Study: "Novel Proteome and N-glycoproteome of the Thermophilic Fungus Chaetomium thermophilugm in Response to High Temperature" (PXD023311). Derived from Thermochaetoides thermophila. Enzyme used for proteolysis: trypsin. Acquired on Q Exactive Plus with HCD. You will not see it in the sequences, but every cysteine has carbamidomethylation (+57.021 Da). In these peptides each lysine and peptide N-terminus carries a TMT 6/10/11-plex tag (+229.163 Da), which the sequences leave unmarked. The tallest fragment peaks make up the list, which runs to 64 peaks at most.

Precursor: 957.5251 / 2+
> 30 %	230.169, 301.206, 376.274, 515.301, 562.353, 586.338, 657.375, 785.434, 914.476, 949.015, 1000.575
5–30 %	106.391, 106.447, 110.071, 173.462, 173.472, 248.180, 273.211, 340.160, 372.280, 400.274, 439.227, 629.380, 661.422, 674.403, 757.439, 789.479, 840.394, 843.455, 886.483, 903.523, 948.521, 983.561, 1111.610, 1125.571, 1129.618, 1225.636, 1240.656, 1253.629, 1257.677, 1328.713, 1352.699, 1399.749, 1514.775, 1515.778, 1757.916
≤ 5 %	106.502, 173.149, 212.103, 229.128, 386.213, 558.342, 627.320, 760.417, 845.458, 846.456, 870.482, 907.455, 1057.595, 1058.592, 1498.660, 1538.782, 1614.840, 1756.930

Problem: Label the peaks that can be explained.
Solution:
y(1) +K: 376.274
y(2) +W: 562.353
y(3) +V: 661.422
y(4) +Q: 789.479
y(5) +N: 903.523
y(6) +P: 1000.575
y(7) +E: 1129.618
y(8) +Q: 1257.677
y(9) +A: 1328.713
y(10) +A: 1399.749
y(11) +D: 1514.775
b(1) +A: 301.206
b(2) +V: 400.274
b(3) +D: 515.301
b(4) +A: 586.338
b(5) +A: 657.375
b(6) +Q: 785.434
b(7) +E: 914.476
b(9) +PN: 1125.571
b(10) +Q: 1253.629
b(11) +V: 1352.699
b(12) +W: 1538.782
y(7)-H2O: 1111.610
y(8)-NH3: 1240.656
a(1): 273.211
a(2): 372.280
a(4): 558.342
a(5): 629.380
a(6): 757.439
a(7): 886.483
a(10): 1225.636
parent-H2O(2+): 948.521
parent-NH3(2+): 949.015
internal PN: 212.103
internal PNQ: 340.160
internal PNQV: 439.227
tag ion: 230.169
y(11) isotope: 1515.778

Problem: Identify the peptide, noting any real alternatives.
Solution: AVDAAQEPNQVWK (high)

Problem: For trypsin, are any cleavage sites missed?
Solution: No missed sites.

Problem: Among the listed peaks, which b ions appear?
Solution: b1, b2, b3, b4, b5, b6, b7, b9, b10, b11 and b12.